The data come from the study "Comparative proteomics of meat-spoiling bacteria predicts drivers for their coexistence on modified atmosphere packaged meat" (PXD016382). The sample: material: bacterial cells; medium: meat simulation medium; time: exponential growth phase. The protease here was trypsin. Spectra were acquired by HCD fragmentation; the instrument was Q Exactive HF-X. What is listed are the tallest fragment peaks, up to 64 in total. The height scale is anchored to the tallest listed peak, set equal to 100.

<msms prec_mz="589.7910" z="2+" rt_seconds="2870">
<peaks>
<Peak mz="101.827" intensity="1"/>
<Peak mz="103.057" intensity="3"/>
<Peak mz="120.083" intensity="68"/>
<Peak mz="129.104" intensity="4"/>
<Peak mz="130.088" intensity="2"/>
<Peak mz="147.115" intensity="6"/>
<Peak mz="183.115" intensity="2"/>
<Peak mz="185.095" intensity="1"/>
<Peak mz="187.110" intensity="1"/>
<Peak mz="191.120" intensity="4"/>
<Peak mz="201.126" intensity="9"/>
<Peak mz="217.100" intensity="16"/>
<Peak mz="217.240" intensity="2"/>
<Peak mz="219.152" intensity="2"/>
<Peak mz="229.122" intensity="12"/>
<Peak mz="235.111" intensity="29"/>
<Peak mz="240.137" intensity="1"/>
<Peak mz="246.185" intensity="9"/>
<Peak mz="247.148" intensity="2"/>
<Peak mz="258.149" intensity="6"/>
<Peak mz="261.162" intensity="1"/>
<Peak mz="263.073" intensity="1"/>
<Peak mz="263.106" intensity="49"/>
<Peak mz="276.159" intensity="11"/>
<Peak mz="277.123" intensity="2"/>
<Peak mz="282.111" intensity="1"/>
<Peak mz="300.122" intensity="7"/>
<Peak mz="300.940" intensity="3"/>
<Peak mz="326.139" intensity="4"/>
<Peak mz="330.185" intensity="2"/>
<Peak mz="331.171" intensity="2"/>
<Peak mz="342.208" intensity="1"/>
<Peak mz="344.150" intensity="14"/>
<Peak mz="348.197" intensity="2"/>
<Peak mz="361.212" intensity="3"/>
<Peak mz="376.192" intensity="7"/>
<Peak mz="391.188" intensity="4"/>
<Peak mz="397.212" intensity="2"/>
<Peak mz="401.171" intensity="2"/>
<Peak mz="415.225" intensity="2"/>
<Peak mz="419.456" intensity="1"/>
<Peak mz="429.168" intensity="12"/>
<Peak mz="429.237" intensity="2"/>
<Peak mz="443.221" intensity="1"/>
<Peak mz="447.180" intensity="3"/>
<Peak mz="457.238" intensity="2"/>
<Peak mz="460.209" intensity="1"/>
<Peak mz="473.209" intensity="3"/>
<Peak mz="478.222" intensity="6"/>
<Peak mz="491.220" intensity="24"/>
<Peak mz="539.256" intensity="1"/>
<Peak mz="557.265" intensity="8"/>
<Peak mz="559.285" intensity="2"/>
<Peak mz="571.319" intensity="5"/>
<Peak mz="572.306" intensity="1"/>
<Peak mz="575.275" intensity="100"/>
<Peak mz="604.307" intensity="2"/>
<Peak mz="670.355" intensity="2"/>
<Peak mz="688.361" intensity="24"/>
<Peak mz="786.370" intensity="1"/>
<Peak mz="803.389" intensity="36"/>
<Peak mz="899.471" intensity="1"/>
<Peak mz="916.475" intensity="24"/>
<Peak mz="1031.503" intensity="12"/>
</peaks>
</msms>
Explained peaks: y1+ at 147.115, y2+ at 276.159, y3+ at 391.188, y4+ at 478.222, y5+ at 575.275, y6+ at 688.361, y7+ at 803.389, y8+ at 916.475, y9+ at 1031.503, b2+ at 263.106, b3+ at 376.192, b4+ at 491.220, b5+ at 604.307, y1-H2O+ at 129.104, y1-NH3+ at 130.088, y2-H2O+ at 258.149, y4-H2O+ at 460.209, y5-H2O+ at 557.265, y6-H2O+ at 670.355, y7-NH3+ at 786.370, b4-H2O+ at 473.209, a2+ at 235.111, a3+ at 348.197, int PS at 185.095, int DI-CO at 201.126, int DI at 229.122, int PSD-H2O at 282.111, int PSD at 300.122, int IDI at 342.208, int DID at 344.150, int PSDE at 429.168, int DIDI at 457.238, Imm-F at 120.083
ID: FDIDIPSDEK (confidence 0.99)
Chemical formula: C52H79N11O20
Precursor mass error: +14.6 ppm
Explained intensity: 86%
Bonds covered: 9 of 9
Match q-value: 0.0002
Protein match: Glucose-6-phosphate isomerase (pgi, A0A1D2LA04)
Residues: 336-345
Observed mass: 1177.567 Da
Residues the ladder does not order: none